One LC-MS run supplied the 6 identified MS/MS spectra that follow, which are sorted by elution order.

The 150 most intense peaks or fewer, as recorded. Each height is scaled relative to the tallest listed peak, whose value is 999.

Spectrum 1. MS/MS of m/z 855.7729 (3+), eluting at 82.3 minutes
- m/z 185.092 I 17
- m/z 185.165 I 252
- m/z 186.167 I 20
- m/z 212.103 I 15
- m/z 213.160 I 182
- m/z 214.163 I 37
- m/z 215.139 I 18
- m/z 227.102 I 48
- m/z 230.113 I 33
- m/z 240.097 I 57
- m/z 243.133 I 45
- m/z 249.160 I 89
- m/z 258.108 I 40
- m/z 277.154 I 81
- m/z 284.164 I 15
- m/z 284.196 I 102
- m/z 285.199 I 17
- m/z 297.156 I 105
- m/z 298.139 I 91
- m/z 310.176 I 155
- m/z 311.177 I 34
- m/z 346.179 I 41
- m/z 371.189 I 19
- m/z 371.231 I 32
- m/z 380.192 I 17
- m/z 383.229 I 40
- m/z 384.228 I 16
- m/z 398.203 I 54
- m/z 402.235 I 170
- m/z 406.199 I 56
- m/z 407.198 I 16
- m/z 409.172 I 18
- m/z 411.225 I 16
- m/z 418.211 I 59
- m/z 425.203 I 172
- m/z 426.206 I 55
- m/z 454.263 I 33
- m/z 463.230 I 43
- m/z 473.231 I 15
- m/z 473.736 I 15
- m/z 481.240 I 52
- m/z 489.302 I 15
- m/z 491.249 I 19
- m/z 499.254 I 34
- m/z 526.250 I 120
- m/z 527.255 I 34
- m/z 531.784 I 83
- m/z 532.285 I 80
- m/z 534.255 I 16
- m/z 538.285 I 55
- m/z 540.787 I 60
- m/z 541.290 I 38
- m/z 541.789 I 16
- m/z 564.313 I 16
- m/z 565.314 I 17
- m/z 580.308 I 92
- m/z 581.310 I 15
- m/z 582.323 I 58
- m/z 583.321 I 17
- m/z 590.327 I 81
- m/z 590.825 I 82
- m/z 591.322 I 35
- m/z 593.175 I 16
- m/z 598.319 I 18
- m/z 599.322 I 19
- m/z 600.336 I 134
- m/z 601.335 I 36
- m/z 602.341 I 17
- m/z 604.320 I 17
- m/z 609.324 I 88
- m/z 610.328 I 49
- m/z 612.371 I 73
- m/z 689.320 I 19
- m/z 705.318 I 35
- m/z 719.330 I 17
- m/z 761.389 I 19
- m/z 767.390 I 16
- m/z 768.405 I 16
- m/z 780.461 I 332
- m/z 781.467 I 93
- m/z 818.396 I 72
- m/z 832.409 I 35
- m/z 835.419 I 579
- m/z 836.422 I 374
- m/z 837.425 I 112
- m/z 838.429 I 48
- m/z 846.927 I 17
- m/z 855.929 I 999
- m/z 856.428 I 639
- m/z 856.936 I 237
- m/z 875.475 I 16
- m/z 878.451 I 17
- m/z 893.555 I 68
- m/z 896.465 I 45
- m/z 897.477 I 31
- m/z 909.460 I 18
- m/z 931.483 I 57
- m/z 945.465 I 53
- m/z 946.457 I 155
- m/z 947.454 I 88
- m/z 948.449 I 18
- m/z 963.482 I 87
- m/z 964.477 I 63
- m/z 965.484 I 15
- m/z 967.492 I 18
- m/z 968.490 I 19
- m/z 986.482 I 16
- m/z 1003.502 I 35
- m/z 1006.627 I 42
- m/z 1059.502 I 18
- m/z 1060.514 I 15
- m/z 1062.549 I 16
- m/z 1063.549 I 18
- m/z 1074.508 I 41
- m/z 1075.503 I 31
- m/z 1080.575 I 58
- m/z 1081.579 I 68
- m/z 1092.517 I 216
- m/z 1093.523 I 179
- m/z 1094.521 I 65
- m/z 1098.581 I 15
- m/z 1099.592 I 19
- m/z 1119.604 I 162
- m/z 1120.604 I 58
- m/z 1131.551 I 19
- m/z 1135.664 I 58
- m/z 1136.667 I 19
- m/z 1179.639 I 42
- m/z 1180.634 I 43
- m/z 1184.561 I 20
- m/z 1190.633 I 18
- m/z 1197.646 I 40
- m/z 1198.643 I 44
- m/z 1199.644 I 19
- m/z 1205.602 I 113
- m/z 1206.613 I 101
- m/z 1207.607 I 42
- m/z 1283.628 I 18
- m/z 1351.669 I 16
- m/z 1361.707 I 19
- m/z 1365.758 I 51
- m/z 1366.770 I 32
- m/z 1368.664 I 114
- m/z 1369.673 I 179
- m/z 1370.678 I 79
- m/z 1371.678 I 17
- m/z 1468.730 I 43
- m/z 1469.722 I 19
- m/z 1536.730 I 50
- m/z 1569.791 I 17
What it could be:
1. VIASTQPAQTTVYLEQPEAIDYK (confidence 0.99)
Calculated monoisotopic mass: 2564.3010 Da
Precursor error: -1.6 ppm
Intensity explained: 55%
Organism: Escherichia coli
Annotated peaks:
m/z 185.17: a2
m/z 186.17: a2 isotope
m/z 212.10: int(TQ-H2O)
m/z 213.16: b2
m/z 214.16: b2 isotope
m/z 215.14: int(LE-CO)
m/z 227.10: int(PE)
m/z 230.11: int(TQ)
m/z 240.10: int(EQ-H2O)
m/z 243.13: int(LE)
m/z 249.16: int(YL-CO)
m/z 258.11: int(EQ)
m/z 277.15: int(YL)
m/z 284.20: b3
m/z 285.20: b3 isotope
m/z 297.16: int(QPA)
m/z 298.14: int(PEA)
m/z 310.18: y2
m/z 311.18: y2 isotope
m/z 371.19: int(LEQ)
m/z 371.23: b4
m/z 398.20: int(TQPA)
m/z 406.20: int(YLE)
m/z 407.20: int(YLE) isotope
m/z 411.23: int(PEAI)
m/z 418.21: y7^2
m/z 425.20: y3
m/z 426.21: y3 isotope
m/z 454.26: b5-H2O
m/z 473.23: y8-H2O^2
m/z 473.74: y8-H2O^2 isotope
m/z 499.25: int(PAQTT)
m/z 526.25: int(PEAID)
m/z 527.26: int(PEAID) isotope
m/z 534.26: int(YLEQ)
m/z 538.29: y4
m/z 582.32: b6-H2O
m/z 583.32: b6-H2O isotope
m/z 598.32: int(PAQTTV)
m/z 600.34: b6
m/z 601.34: b6 isotope
m/z 602.34: b6 2nd isotope
m/z 609.32: y5
m/z 610.33: y5 isotope
m/z 818.40: y7-NH3
m/z 835.42: y7
m/z 836.42: y7 isotope
m/z 837.43: y7 2nd isotope
m/z 838.43: y7 3rd isotope
m/z 945.47: y8-H2O
m/z 946.46: y8-NH3
m/z 947.45: y8-NH3 isotope
m/z 963.48: y8
m/z 964.48: y8 isotope
m/z 965.48: y8 2nd isotope
m/z 1074.51: y9-H2O
m/z 1075.50: y9-H2O isotope
m/z 1080.58: b11-H2O
m/z 1081.58: b11-H2O isotope
m/z 1092.52: y9
m/z 1093.52: y9 isotope
m/z 1094.52: y9 2nd isotope
m/z 1098.58: b11
m/z 1099.59: b11 isotope
m/z 1179.64: b12-H2O
m/z 1180.63: b12-NH3
m/z 1197.65: b12
m/z 1198.64: b12 isotope
m/z 1199.64: b12 2nd isotope
m/z 1205.60: y10
m/z 1206.61: y10 isotope
m/z 1207.61: y10 2nd isotope
m/z 1368.66: y11
m/z 1369.67: y11 isotope
m/z 1370.68: y11 2nd isotope
m/z 1371.68: y11 3rd isotope
Probable co-eluting peptide: VVM[Oxidation]TEELLPAPIPASK [z=2] - b3 346.18, y4 402.24, y6 612.37, y8 780.46, b8 931.48, y10 1006.63, y11 1135.66, y13 1365.76

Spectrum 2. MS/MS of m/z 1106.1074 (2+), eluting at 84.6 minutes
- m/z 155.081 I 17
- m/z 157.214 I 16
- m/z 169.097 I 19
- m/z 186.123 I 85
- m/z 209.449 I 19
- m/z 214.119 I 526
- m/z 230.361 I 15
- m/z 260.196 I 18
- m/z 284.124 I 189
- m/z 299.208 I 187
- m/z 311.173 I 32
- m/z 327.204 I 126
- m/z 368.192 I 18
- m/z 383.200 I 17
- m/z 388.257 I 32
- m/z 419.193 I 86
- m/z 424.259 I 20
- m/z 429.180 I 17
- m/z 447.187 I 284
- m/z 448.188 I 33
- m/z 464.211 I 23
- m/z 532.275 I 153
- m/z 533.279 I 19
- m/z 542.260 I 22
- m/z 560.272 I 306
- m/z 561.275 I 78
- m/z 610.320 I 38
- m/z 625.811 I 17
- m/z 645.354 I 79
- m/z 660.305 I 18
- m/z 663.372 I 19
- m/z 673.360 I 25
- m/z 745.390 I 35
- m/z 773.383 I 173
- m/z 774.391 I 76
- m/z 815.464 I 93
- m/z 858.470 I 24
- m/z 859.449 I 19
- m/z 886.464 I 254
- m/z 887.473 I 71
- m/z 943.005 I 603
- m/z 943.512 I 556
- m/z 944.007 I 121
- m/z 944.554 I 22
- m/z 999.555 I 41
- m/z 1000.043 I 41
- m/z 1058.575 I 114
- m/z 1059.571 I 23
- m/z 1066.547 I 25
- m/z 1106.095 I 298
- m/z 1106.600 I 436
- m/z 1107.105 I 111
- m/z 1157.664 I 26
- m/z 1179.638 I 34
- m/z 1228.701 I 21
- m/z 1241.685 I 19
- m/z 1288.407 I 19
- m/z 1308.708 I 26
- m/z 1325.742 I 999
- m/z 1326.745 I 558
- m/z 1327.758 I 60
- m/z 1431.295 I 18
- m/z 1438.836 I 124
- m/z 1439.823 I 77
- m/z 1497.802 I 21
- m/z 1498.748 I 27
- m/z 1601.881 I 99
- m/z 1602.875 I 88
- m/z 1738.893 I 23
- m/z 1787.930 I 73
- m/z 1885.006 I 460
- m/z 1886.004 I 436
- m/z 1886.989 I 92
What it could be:
1. GGVIPGEYIPAVDKGIQEQLK (confidence 0.99)
Calculated monoisotopic mass: 2210.1947 Da
Precursor error: +2.5 ppm
Intensity explained: 80%
Organism: Escherichia coli
Annotated peaks:
m/z 155.08: int(PG)
m/z 169.10: int(PA)
m/z 186.12: a3
m/z 214.12: b3
m/z 260.20: y2
m/z 284.12: int(PGE)
m/z 299.21: a4
m/z 327.20: b4
m/z 388.26: y3
m/z 424.26: b5
m/z 447.19: int(PGEY)
m/z 448.19: int(PGEY) isotope
m/z 560.27: int(PGEYI)
m/z 561.28: int(PGEYI) isotope
m/z 610.32: b7
m/z 645.35: y5
m/z 663.37: y12^2
m/z 745.39: a8
m/z 773.38: b8
m/z 774.39: b8 isotope
m/z 815.46: y7
m/z 858.47: a9
m/z 886.46: b9
m/z 887.47: b9 isotope
m/z 943.01: y17^2
m/z 943.51: y17^2 isotope
m/z 944.01: y17^2 2nd isotope
m/z 999.56: y18^2
m/z 1058.58: y9
m/z 1059.57: y9 isotope
m/z 1157.66: y10
m/z 1228.70: y11
m/z 1308.71: y12-NH3
m/z 1325.74: y12
m/z 1326.75: y12 isotope
m/z 1327.76: y12 2nd isotope
m/z 1438.84: y13
m/z 1601.88: y14
m/z 1602.88: y14 isotope
m/z 1787.93: y16
m/z 1885.01: y17
m/z 1886.00: y17 isotope

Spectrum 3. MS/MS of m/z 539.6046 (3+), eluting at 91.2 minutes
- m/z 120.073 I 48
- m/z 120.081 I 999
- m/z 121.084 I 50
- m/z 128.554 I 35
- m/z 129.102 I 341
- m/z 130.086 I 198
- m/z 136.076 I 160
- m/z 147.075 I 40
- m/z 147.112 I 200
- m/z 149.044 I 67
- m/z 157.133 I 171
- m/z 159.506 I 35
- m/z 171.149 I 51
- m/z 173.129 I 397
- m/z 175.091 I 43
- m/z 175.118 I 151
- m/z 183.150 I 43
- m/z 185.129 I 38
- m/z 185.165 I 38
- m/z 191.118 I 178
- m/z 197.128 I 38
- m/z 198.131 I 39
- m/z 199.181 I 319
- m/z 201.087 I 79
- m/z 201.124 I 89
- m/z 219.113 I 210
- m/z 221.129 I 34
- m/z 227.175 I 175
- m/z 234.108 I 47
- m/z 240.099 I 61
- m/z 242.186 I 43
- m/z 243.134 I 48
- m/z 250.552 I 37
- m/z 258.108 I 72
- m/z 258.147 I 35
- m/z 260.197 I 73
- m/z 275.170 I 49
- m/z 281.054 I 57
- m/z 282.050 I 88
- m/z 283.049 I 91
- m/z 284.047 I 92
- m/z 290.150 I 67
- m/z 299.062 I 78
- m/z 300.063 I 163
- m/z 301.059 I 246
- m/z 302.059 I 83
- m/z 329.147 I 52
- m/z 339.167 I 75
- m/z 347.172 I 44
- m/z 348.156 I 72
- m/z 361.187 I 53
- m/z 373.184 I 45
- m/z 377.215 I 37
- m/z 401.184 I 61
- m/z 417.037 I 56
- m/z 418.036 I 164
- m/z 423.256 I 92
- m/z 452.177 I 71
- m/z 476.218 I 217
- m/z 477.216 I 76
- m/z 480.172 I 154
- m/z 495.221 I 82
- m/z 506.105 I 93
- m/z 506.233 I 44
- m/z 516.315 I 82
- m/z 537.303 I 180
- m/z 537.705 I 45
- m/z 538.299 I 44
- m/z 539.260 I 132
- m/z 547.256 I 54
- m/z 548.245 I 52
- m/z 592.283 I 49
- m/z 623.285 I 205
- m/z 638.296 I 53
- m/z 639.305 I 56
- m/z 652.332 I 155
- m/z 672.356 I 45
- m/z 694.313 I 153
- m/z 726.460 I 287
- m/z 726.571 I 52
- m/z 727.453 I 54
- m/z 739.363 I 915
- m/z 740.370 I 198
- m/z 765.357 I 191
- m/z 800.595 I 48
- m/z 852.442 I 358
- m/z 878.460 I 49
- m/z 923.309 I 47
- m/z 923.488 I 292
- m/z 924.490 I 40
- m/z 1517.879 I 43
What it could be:
1. FAEQFAALSDNYLK (confidence 0.99)
Calculated monoisotopic mass: 1615.7882 Da
Precursor error: +2.3 ppm
Intensity explained: 61%
Organism: Escherichia coli
Annotated peaks:
m/z 120.08: imm. F
m/z 121.08: imm. F isotope
m/z 129.10: y1-H2O
m/z 130.09: y1-NH3
m/z 136.08: imm. Y
m/z 147.11: y1
m/z 157.13: int(AL-CO)
m/z 173.13: int(LS-CO)
m/z 185.13: int(AL)
m/z 191.12: a2
m/z 201.09: int(AE)
m/z 201.12: int(LS)
m/z 219.11: b2
m/z 240.10: int(EQ-H2O)
m/z 242.19: y2-H2O
m/z 258.11: int(EQ)
m/z 260.20: y2
m/z 290.15: int(FAA)
m/z 329.15: int(AEQ)
m/z 347.17: int(QFA)
m/z 348.16: b3
m/z 361.19: y6-H2O^2
m/z 423.26: y3
m/z 476.22: b4
m/z 480.17: int(SDNY)
m/z 537.30: y4
m/z 623.29: b5
m/z 652.33: y5
m/z 694.31: b6
m/z 739.36: y6
m/z 740.37: y6 isotope
m/z 765.36: b7
m/z 852.44: y7
m/z 923.49: y8
m/z 924.49: y8 isotope

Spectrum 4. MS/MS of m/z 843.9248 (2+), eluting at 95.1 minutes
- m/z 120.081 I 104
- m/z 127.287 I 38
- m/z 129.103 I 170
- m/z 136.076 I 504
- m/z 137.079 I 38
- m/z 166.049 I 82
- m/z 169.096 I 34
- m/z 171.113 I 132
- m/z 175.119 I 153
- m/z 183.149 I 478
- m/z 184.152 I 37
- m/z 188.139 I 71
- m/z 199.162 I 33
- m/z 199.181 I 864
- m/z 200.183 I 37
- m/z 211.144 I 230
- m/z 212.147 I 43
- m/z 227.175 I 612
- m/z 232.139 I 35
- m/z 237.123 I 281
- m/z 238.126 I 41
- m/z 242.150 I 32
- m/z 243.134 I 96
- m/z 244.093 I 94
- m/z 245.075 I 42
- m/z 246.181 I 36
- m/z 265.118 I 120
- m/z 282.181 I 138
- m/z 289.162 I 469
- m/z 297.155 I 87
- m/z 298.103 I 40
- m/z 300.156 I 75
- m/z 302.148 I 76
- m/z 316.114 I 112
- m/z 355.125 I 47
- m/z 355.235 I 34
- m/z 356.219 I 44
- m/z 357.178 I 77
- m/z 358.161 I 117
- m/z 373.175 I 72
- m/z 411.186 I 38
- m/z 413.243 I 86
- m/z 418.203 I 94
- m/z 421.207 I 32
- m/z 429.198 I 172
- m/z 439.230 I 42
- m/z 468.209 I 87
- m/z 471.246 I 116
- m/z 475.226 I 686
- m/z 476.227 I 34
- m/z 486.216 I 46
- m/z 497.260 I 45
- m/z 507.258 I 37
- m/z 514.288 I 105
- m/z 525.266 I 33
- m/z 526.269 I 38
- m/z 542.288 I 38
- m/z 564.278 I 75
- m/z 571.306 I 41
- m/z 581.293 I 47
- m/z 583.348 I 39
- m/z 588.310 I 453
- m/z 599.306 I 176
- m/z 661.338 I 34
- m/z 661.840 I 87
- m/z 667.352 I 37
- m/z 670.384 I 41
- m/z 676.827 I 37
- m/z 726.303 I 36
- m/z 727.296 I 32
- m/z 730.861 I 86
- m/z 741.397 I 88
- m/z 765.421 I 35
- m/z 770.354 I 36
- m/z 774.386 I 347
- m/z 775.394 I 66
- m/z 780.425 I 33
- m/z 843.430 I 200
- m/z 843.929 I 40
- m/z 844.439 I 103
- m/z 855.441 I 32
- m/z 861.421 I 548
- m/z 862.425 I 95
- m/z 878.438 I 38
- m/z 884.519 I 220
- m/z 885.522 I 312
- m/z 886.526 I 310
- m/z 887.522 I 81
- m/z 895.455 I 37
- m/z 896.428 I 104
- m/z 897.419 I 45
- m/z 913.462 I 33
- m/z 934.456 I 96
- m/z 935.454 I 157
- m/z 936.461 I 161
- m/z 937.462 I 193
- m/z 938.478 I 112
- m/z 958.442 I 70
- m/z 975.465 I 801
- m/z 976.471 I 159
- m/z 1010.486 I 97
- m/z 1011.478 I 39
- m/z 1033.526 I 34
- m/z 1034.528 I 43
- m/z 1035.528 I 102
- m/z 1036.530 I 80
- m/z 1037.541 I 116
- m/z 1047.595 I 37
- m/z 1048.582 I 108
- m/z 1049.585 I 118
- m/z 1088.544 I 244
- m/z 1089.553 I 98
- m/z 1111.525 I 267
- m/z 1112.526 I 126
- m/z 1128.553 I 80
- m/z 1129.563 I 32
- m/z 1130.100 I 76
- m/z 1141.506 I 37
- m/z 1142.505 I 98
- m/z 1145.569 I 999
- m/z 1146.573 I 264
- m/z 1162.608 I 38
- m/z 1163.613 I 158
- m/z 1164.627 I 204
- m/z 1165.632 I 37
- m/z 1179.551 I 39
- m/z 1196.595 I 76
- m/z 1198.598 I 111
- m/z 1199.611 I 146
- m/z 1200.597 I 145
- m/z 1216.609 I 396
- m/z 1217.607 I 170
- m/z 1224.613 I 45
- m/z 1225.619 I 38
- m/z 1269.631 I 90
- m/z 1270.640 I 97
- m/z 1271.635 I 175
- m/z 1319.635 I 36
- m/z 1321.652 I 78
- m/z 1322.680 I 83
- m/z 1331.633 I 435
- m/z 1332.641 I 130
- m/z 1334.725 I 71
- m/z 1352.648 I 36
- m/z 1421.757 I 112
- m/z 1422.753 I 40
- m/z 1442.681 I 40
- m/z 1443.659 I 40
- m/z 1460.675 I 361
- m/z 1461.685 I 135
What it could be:
1. LLEDAGLNSWLGEGGR (confidence 0.99)
Calculated monoisotopic mass: 1685.8373 Da
Precursor error: -1.3 ppm
Intensity explained: 54%
Organism: Escherichia coli
Annotated peaks:
m/z 171.11: int(GL)
m/z 175.12: y1
m/z 199.18: a2
m/z 200.18: a2 isotope
m/z 227.18: b2
m/z 232.14: y2
m/z 242.15: int(AGL)
m/z 243.13: int(LE)
m/z 244.09: int(DAG)
m/z 245.08: int(ED)
m/z 289.16: y3
m/z 298.10: int(EDA-H2O)
m/z 300.16: int(LGE)
m/z 316.11: int(EDA)
m/z 356.22: b3
m/z 357.18: int(DAGL)
m/z 358.16: int(LED)
m/z 418.20: y4
m/z 429.20: int(LEDA)
m/z 471.25: b4
m/z 475.23: y5
m/z 476.23: y5 isotope
m/z 564.28: y11-H2O^2
m/z 571.31: a6
m/z 581.29: b6-H2O
m/z 588.31: y6
m/z 599.31: b6
m/z 774.39: y7
m/z 775.39: y7 isotope
m/z 843.93: precursor^2
m/z 861.42: y8
m/z 862.43: y8 isotope
m/z 895.46: b9-H2O
m/z 896.43: b9-NH3
m/z 913.46: b9
m/z 958.44: y9-NH3
m/z 975.47: y9
m/z 976.47: y9 isotope
m/z 1088.54: y10
m/z 1089.55: y10 isotope
m/z 1145.57: y11
m/z 1146.57: y11 isotope
m/z 1198.60: y12-H2O
m/z 1199.61: y12-H2O isotope
m/z 1216.61: y12
m/z 1217.61: y12 isotope
m/z 1331.63: y13
m/z 1332.64: y13 isotope
m/z 1443.66: y14-NH3
m/z 1460.68: y14
m/z 1461.69: y14 isotope

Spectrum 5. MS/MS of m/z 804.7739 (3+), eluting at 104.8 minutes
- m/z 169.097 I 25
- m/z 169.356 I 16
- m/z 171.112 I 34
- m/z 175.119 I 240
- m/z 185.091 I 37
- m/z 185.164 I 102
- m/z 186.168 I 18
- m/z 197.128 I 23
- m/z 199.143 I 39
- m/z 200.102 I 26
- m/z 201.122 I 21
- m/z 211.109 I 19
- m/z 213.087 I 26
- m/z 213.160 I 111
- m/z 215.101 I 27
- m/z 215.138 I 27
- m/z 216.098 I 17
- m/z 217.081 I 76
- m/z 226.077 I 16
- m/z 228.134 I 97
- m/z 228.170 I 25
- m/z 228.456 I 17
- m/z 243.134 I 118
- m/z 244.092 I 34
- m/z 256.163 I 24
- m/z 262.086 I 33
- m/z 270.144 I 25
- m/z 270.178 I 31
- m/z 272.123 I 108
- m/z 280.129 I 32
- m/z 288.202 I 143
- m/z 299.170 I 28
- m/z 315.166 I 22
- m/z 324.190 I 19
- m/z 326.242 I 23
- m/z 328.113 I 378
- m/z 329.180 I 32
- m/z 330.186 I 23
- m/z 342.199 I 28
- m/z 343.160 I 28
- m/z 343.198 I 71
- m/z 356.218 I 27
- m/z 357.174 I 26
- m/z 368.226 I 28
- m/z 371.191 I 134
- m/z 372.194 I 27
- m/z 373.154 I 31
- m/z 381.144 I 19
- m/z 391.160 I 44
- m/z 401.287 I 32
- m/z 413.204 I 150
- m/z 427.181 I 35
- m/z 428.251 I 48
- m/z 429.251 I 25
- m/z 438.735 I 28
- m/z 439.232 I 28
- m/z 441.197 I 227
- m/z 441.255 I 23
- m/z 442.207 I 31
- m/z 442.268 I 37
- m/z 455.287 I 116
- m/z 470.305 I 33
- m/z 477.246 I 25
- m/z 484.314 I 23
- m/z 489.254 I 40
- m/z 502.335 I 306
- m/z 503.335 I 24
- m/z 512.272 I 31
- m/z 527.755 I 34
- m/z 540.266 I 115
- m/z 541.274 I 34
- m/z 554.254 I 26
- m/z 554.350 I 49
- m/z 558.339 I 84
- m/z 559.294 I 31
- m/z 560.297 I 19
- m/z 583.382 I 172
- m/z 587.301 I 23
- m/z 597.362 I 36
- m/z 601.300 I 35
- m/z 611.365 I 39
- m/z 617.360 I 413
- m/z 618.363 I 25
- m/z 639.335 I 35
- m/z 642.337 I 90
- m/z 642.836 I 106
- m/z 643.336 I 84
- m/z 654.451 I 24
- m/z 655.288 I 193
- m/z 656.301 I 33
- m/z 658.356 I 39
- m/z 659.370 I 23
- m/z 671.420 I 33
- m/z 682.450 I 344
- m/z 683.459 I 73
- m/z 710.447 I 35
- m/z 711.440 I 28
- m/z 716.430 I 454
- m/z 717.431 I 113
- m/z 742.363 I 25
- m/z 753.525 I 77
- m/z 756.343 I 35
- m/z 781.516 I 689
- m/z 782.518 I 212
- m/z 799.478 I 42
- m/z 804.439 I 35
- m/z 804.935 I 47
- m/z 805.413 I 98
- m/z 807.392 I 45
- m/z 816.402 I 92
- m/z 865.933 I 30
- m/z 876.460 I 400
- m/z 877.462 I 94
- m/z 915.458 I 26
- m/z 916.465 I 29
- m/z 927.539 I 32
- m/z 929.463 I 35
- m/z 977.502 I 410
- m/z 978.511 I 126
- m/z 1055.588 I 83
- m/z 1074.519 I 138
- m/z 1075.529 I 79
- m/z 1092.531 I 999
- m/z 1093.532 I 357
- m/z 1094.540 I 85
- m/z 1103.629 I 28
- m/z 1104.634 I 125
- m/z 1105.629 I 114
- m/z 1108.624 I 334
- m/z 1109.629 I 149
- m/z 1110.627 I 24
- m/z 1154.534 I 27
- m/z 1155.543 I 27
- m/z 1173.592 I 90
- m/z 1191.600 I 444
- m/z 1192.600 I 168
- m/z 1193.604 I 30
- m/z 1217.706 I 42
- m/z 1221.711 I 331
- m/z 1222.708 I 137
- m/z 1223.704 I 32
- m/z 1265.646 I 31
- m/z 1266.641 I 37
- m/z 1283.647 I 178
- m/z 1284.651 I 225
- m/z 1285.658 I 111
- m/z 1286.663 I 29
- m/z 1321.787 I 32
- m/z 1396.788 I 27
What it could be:
1. VKIEIVVPDDIVDTC[Carbamidomethyl]VDTIIR (confidence 0.99)
Calculated monoisotopic mass: 2411.2982 Da
Precursor error: +0.7 ppm
Intensity explained: 71%
Organism: Escherichia coli
Annotated peaks:
m/z 175.12: y1
m/z 185.09: int(PD-CO)
m/z 185.16: int(IV-CO)
m/z 186.17: int(IV-CO) isotope
m/z 197.13: int(VP)
m/z 199.14: int(VV)
m/z 213.09: int(PD)
m/z 213.16: int(IV)
m/z 215.10: int(VD)
m/z 215.14: int(TI)
m/z 217.08: int(DT)
m/z 228.17: b2
m/z 243.13: int(IE)
m/z 262.09: int(TC[Carbamidomethyl])
m/z 288.20: y2
m/z 324.19: int(EIV-H2O)
m/z 328.11: int(PDD)
m/z 342.20: int(EIV)
m/z 356.22: int(IEI)
m/z 401.29: y3
m/z 427.18: int(VPDD)
m/z 438.74: y7^2
m/z 441.20: int(PDDI)
m/z 455.29: int(IEIV)
m/z 484.31: int(KIEI)
m/z 489.25: y8^2
m/z 502.34: y4
m/z 503.34: y4 isotope
m/z 540.27: int(PDDIV)
m/z 541.27: int(PDDIV) isotope
m/z 583.38: b5
m/z 587.30: y10-H2O^2
m/z 611.37: b11^2
m/z 617.36: y5
m/z 618.36: y5 isotope
m/z 654.45: a6
m/z 682.45: b6
m/z 683.46: b6 isotope
m/z 716.43: y6
m/z 717.43: y6 isotope
m/z 753.53: a7
m/z 781.52: b7
m/z 782.52: b7 isotope
m/z 807.39: y14-H2O^2
m/z 816.40: y14^2
m/z 865.93: y15^2
m/z 876.46: y7
m/z 877.46: y7 isotope
m/z 915.46: y16^2
m/z 977.50: y8
m/z 978.51: y8 isotope
m/z 1074.52: y9-H2O
m/z 1075.53: y9-H2O isotope
m/z 1092.53: y9
m/z 1093.53: y9 isotope
m/z 1094.54: y9 2nd isotope
m/z 1108.62: b10
m/z 1109.63: b10 isotope
m/z 1110.63: b10 2nd isotope
m/z 1173.59: y10-H2O
m/z 1191.60: y10
m/z 1192.60: y10 isotope
m/z 1193.60: y10 2nd isotope
m/z 1221.71: b11
m/z 1222.71: b11 isotope
m/z 1223.70: b11 2nd isotope

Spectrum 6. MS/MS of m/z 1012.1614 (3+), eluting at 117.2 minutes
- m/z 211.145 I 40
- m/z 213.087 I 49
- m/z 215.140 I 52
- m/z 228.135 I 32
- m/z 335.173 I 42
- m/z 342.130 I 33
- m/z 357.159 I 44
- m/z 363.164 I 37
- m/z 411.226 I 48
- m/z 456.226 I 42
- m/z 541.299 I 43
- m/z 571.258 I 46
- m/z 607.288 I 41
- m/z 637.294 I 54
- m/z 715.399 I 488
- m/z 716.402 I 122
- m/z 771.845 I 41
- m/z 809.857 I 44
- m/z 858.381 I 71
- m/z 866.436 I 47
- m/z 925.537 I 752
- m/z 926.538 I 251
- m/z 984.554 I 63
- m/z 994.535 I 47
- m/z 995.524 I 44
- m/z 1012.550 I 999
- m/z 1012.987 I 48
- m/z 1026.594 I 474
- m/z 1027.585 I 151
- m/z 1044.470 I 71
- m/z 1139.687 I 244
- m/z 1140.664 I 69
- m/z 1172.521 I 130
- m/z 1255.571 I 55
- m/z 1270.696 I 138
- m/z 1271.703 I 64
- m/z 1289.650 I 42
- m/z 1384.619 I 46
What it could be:
1. C[Carbamidomethyl]PVVDTWWQTETGGFMITPLPGATELK (confidence 0.90)
Calculated monoisotopic mass: 3033.4616 Da
Precursor error: +0.2 ppm
Intensity explained: 62%
Organism: Escherichia coli
Annotated peaks:
m/z 211.15: int(PL)
m/z 215.14: int(IT)
m/z 357.16: b3
m/z 411.23: int(PVVD)
m/z 456.23: b4
m/z 571.26: b5
m/z 715.40: y7
m/z 716.40: y7 isotope
m/z 858.38: b7
m/z 925.54: y9
m/z 926.54: y9 isotope
m/z 1026.59: y10
m/z 1044.47: b8
m/z 1139.69: y11
m/z 1172.52: b9
m/z 1255.57: b10-H2O
m/z 1270.70: y12
m/z 1271.70: y12 isotope
m/z 1384.62: b11-H2O

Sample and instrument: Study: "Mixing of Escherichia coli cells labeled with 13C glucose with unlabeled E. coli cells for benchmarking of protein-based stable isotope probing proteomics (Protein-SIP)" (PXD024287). The biological material was derived from Escherichia coli. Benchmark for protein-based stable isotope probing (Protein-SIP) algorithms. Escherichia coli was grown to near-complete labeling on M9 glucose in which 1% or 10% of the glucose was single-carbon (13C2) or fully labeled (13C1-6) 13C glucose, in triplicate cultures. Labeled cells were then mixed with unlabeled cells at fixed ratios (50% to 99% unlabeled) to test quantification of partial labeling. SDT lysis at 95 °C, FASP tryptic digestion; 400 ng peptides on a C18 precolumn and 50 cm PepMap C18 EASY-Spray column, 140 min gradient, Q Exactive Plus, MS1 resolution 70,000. Sample conditions: strain: K-12; material: cell pellet; medium: M9 minimal medium with glucose. Digestion protease: trypsin. Run on Q Exactive Plus, fragmented with HCD.